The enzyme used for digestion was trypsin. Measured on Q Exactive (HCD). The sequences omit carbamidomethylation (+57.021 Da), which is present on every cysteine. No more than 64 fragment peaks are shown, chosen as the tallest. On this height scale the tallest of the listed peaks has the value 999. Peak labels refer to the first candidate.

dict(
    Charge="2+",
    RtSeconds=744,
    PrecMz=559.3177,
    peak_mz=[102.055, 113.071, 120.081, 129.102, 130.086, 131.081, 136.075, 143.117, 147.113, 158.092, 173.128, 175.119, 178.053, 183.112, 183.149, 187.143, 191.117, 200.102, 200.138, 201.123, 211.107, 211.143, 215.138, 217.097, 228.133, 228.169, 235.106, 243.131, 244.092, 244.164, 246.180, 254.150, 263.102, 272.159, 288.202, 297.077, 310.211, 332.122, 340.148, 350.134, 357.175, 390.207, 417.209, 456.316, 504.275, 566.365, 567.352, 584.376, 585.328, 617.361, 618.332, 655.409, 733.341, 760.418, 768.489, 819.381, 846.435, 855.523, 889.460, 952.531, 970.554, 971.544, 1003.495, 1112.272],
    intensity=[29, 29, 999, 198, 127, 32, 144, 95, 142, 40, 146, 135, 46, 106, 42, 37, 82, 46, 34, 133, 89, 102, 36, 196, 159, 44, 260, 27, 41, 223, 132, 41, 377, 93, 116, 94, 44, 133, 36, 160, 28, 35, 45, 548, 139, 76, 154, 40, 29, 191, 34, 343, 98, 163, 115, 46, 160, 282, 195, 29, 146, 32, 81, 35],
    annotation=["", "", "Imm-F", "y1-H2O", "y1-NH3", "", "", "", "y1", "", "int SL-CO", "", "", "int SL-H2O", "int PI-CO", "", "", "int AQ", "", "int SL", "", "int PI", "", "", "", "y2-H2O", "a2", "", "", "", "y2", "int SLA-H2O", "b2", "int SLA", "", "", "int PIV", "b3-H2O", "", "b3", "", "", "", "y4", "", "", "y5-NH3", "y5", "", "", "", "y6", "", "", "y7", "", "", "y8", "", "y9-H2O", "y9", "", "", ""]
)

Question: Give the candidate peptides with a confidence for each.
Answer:
* FDSLAQPIVK 99%

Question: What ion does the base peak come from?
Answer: The ion Imm-F gives the peak at m/z 120.081; it corresponds to the immonium ion of phenylalanine.

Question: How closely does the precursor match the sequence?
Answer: Against the calculated m/z of 559.3162, the error is +2.6 ppm.

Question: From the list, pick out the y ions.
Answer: y1, y2, y4, y5, y6, y7, y8 and y9.